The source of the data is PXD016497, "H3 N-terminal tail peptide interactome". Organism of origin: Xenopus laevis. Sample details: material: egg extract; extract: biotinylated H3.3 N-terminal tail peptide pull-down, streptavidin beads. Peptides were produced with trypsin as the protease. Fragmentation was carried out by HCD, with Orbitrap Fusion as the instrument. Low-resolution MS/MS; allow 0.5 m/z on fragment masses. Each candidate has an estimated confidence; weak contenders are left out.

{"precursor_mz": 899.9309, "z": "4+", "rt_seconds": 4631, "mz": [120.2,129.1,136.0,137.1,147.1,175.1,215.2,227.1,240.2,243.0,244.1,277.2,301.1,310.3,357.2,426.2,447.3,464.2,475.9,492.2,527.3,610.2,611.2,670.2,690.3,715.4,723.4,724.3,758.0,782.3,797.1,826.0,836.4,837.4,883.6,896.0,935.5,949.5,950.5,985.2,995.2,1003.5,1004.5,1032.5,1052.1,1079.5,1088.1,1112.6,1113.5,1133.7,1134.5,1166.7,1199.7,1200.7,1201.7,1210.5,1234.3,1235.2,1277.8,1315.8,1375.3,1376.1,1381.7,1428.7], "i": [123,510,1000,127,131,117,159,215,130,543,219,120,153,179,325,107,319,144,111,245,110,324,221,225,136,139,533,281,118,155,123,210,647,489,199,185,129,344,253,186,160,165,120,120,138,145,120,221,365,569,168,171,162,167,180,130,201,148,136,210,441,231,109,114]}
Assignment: IENC[+31.9898]EKVPVLESHYGQFYGGDSYIILYHYK (0.85)
Modified residues: dioxidation on C4
Molecular formula: C166H238N38O50S
Theoretical neutral mass: 3595.6970 Da
Precursor mass error: -0.7 ppm
Bonds covered: 15 of 29
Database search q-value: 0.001
Observed mass: 3595.694 Da
Order not shown by the fragments: I1-N3, E5-V7, P8-F17, G20-D21
Annotated peaks: y1+ 147.1; y2+ 310.3; y3+ 447.3; y4+ 610.2; y5+ 723.4; y6+ 836.4; y7+ 949.5; y8+ 1112.6; y9+ 1199.7; y12+ 1428.7; y23++ 1375.3; b3+ 357.2; b4+ 492.2; b17++ 1003.5; b19++ 1113.5; b23+++ 883.6; y1-H2O+ 129.1; b23-H2O++ 1315.8; a4+ or b8-H2O++ 464.2; Imm-Y 136.0; y5+ iso1 724.3; y7+ iso1 950.5